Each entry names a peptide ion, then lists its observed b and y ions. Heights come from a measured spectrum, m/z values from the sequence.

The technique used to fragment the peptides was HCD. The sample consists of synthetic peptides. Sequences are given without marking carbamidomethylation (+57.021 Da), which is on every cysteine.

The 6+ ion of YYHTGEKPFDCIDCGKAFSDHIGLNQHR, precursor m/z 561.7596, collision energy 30
• 156.593,0.017 <y2^2>
• 175.119,0.100 <y1>
• 220.622,0.008 <y3^2>
• 277.643,0.027 <y4^2>
• 312.178,0.121 <y2>
• 325.514,0.087 <y8^3>
• 327.134,0.044 <b2>
• 334.185,0.023 <y5^2>
• 362.696,0.191 <y6^2>
• 419.238,0.193 <y7^2>
• 440.236,0.058 <y3>
• 441.890,0.017 <y11^3>
• 464.193,0.165 <b3>
• 465.569,0.024 <y12^3>
• 487.768,0.060 <y8^2>
• 488.730,0.026 <b8^2>
• 527.274,0.045 <y14^3>
• 545.281,0.023 <y9^2>
• 554.279,0.116 <y4>
• 562.264,1.000 <b9^2>
• 565.241,0.039 <b4>
• 580.618,0.111 <y15^3>
• 588.797,0.057 <y10^2>
• 618.960,0.102 <y16^3>
• 619.777,0.038 <b10^2>
• 656.655,0.054 <y17^3>
• 662.331,0.068 <y11^2>
• 667.363,0.033 <y5>
• 697.850,0.082 <y12^2>
• 699.793,0.028 <b11^2>
• 709.999,0.059 <y18^3>
• 724.385,0.227 <y6>
• 751.305,0.046 <b6>
• 790.408,0.017 <y14^2>
• 797.364,0.027 <y20^3>
• 798.005,0.046 <b20^3>
• 813.848,0.049 <b13^2>
• 829.715,0.024 <y21^3>
• 837.469,0.042 <y7>
• 870.423,0.020 <y15^2>
• 879.400,0.023 <b7>
• 927.937,0.016 <y16^2>

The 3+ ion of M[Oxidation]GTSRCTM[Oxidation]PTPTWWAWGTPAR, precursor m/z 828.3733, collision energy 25
• 175.119,0.122 <y1>
• 343.209,0.243 <y3>
• 444.257,0.093 <y4>
• 479.183,0.356 <b8^2>
• 501.278,0.521 <y5>
• 578.233,0.557 <b10^2>
• 616.304,0.102 <y10^2>
• 664.830,0.302 <y11^2>
• 677.283,0.083 <b12^2>
• 687.357,0.663 <y6>
• 758.394,0.685 <y7>
• 898.881,0.197 <b15^2>
• 944.474,0.527 <y8>
• 957.359,0.524 <b8>
• 1130.553,0.218 <y9>
• 1155.459,0.237 <b10>
• 1231.601,0.098 <y10>
• 1328.653,1.000 <y11>
• 1353.560,0.094 <b12>

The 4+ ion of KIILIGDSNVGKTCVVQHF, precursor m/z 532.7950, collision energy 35
• 166.086,0.820 <y1>
• 242.186,0.101 <b2>
• 265.640,0.019 <y4^2>
• 291.223,0.011 <b5^2>
• 303.145,0.899 <y2>
• 315.174,0.016 <y5^2>
• 319.734,0.012 <b6^2>
• 355.270,0.331 <b3>
• 392.206,0.019 <y10^3>
• 395.189,0.017 <y6^2>
• 420.763,0.026 <b8^2>
• 431.204,0.160 <y3>
• 445.713,0.019 <y7^2>
• 468.354,1.000 <b4>
• 509.761,0.108 <y8^2>
• 530.272,0.271 <y4>
• 538.271,0.731 <y9^2>
• 581.438,0.245 <b5>
• 587.805,0.276 <y10^2>
• 629.341,0.103 <y5>
• 638.460,0.063 <b6>
• 644.827,0.110 <y11^2>
• 688.343,0.083 <y12^2>
• 745.856,0.024 <y13^2>
• 753.487,0.118 <b7>
• 774.367,0.118 <y14^2>
• 789.371,0.096 <y6>
• 830.909,0.014 <y15^2>
• 840.519,0.042 <b8>
• 890.419,0.175 <y7>
• 954.562,0.088 <b9>
• 1018.514,0.017 <y8>
• 1075.535,0.067 <y9>

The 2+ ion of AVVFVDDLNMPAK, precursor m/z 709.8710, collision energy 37
• 147.113,0.135 <y1>
• 171.113,0.907 <b2>
• 218.150,0.116 <y2>
• 270.181,0.492 <b3>
• 315.203,1.000 <y3>
• 417.250,0.097 <b4>
• 446.243,0.264 <y4>
• 516.318,0.006 <b5>
• 560.286,0.150 <y5>
• 673.370,0.154 <y6>
• 788.397,0.163 <y7>
• 903.424,0.457 <y8>
• 1002.492,0.368 <y9>
• 1149.561,0.223 <y10>
• 1248.629,0.058 <y11>

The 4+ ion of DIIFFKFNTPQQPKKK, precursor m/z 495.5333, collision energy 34
• 147.113,0.368 <y1>
• 229.118,1.000 <b2>
• 250.681,0.084 <y4^2>
• 275.208,0.331 <y2>
• 342.202,0.143 <b3>
• 403.303,0.066 <y3>
• 427.266,0.620 <y7^2>
• 448.598,0.202 <y11^3>
• 477.790,0.201 <y8^2>
• 489.271,0.044 <b4>
• 497.621,0.253 <y12^3>
• 500.355,0.844 <y4>
• 534.812,0.150 <y9^2>
• 546.644,0.665 <y13^3>
• 584.338,0.370 <y14^3>
• 608.346,0.645 <y10^2>
• 628.414,0.109 <y5>
• 672.393,0.746 <y11^2>
• 745.928,0.738 <y12^2>
• 756.473,0.100 <y6>
• 819.462,0.367 <y13^2>
• 853.525,0.698 <y7>
• 954.573,0.067 <y8>
• 1068.616,0.125 <y9>
• 1215.684,0.142 <y10>

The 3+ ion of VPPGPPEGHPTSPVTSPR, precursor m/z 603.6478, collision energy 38
• 175.119,0.039 <y1>
• 197.128,0.169 <b2>
• 272.172,0.047 <y2>
• 280.164,0.008 <y5^2>
• 328.690,0.067 <y6^2>
• 359.204,0.043 <y3>
• 372.206,0.019 <y7^2>
• 460.251,0.102 <y4>
• 471.256,0.088 <y9^2>
• 539.786,0.026 <y10^2>
• 559.320,0.062 <y5>
• 568.296,0.012 <y11^2>
• 632.818,0.008 <y12^2>
• 656.373,0.367 <y6>
• 681.344,0.154 <y13^2>
• 729.870,0.534 <y14^2>
• 743.405,0.269 <y7>
• 758.381,0.238 <y15^2>
• 806.908,0.302 <y16^2>
• 844.452,0.176 <y8>
• 855.434,0.023 <y17^2>
• 941.505,1.000 <y9>
• 1078.564,0.078 <y10>
• 1135.585,0.109 <y11>
• 1264.628,0.040 <y12>
• 1361.681,0.128 <y13>

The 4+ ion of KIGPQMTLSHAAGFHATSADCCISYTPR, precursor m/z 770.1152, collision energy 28
• 175.119,0.125 <y1>
• 242.186,0.063 <b2>
• 272.172,0.162 <y2>
• 373.219,0.136 <y3>
• 526.273,0.121 <b15^3>
• 536.283,0.216 <y4>
• 547.295,0.083 <b10^2>
• 582.813,0.099 <b11^2>
• 583.635,0.047 <b17^3>
• 612.646,0.038 <b18^3>
• 618.332,0.063 <b12^2>
• 623.315,1.000 <y5>
• 636.325,0.034 <b19^3>
• 646.843,0.045 <b13^2>
• 674.667,0.170 <b20^3>
• 720.377,0.109 <b14^2>
• 728.010,0.065 <b21^3>
• 736.399,0.373 <y6>
• 788.906,0.077 <b15^2>
• 824.425,0.096 <b16^2>
• 874.949,0.052 <b17^2>
• 896.429,0.218 <y7>
• 918.465,0.040 <b18^2>
• 946.091,0.035 <y26^3>
• 953.983,0.060 <b19^2>
• 956.523,0.103 <b9>
• 992.936,0.075 <y18^2>
• 1011.497,0.171 <b20^2>
• 1061.465,0.032 <y19^2>
• 1091.512,0.136 <b21^2>
• 1104.981,0.041 <y20^2>
• 1171.487,0.179 <y9>
• 1242.524,0.047 <y10>
• 1329.556,0.075 <y11>
• 1430.604,0.057 <y12>

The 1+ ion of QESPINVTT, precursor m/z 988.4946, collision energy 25
• 221.113,0.033 <y2>
• 258.108,0.095 <b2>
• 345.140,0.148 <b3>
• 434.225,0.093 <y4>
• 442.193,0.034 <b4>
• 555.277,0.313 <b5>
• 644.361,1.000 <y6>
• 669.320,0.269 <b6>
• 731.393,0.435 <y7>
• 768.389,0.943 <b7>
• 860.436,0.011 <y8>
• 869.436,0.412 <b8>